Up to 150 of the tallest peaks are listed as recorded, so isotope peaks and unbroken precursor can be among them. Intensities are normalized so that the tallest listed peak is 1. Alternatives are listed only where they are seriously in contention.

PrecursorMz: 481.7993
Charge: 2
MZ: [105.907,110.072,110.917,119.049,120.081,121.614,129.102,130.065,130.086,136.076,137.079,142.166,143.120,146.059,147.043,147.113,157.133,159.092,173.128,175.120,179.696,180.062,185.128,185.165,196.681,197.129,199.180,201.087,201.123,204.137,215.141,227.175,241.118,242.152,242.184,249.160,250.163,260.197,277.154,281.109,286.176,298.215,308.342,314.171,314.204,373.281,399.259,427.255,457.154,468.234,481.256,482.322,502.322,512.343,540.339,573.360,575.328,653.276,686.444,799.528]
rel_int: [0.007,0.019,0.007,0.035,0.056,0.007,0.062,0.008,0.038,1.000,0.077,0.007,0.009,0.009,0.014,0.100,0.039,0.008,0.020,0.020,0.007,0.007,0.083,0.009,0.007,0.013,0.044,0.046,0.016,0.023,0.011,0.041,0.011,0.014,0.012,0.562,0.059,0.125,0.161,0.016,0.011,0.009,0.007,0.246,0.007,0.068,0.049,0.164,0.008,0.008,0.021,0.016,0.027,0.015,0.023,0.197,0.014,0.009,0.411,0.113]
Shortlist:
1. YLIAEILK 0.85
2. YLIAELLK 0.10
Chemical formula: C47H79N9O12; Error: -0.8 ppm; Share of listed intensity explained: 87%; Bond coverage: 7 of 7; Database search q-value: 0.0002
Annotated peaks for the first candidate: {"136.08": "immonium Y", "249.16": "a2", "686.44": "y6", "314.17": "internal IAE", "573.36": "y5", "427.26": "internal LIAE", "277.15": "b2", "260.20": "y2", "799.53": "y7", "147.11": "y1", "185.13": "internal IA", "137.08": "immonium Y isotope", "373.28": "y3", "129.10": "y1-H2O", "250.16": "a2 isotope", "201.09": "internal AE", "199.18": "internal LI-CO", "227.18": "internal LI", "157.13": "internal IA-CO", "130.09": "y1-NH3", "502.32": "y4", "242.18": "y2-H2O", "298.22": "internal LIA"}

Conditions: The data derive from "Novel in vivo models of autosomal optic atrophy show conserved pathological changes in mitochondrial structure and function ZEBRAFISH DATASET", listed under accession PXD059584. This one is from Danio rerio. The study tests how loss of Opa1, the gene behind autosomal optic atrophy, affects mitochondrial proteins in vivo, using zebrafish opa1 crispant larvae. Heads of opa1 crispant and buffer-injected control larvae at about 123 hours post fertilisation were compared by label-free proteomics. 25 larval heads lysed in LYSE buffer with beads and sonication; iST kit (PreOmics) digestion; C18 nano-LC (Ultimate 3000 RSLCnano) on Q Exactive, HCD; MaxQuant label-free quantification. The sample: material: larval heads. Digested with trypsin. Source instrument: Q Exactive. These are deconvoluted peaks, so an ion of higher charge, the precursor included, can appear at its 1+ m/z.